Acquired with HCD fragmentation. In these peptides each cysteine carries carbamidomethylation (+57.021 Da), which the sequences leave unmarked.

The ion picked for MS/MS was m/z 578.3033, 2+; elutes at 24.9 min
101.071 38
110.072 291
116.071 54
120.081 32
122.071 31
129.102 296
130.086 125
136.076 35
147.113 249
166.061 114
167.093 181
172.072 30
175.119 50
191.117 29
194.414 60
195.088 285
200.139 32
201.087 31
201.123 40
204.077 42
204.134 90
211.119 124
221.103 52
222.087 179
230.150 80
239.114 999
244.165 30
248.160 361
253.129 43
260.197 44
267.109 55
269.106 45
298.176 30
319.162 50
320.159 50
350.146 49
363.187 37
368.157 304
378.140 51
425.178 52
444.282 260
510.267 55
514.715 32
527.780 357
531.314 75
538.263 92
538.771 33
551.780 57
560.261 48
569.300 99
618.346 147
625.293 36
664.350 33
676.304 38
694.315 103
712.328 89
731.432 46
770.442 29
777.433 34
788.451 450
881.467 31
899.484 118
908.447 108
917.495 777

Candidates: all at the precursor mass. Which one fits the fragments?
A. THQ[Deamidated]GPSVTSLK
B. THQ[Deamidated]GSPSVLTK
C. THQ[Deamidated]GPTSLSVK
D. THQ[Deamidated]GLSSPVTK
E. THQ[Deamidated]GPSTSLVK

D fits best. Count the b and y ions that match: 9 for A, 10 for B, 8 for C, 16 for D and 8 for E.

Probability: 0.99
Fragment assignments: b2 = 239.11; y9 = 917.50; y8 = 788.45; y2 = 248.16; y10++ = 527.78; b3 = 368.16; y1-H2O = 129.10; H immonium = 110.07; y4 = 444.28; y1 = 147.11; y6 = 618.35; y1-NH3 = 130.09; a2 = 211.12; y9-H2O = 899.48; b9 = 908.45; b7-H2O = 694.32; precursor-H2O++ = 569.30; b5 = 538.26; b7 = 712.33; y2-H2O = 230.15; y5 = 531.31; a5 = 510.27; int. HQ[Deamidated] = 267.11; b4 = 425.18; b2-H2O = 221.10; b3-H2O = 350.15; y7 = 731.43; int. LS = 201.12; b6 = 625.29; int. PVT = 298.18; y8-H2O = 770.44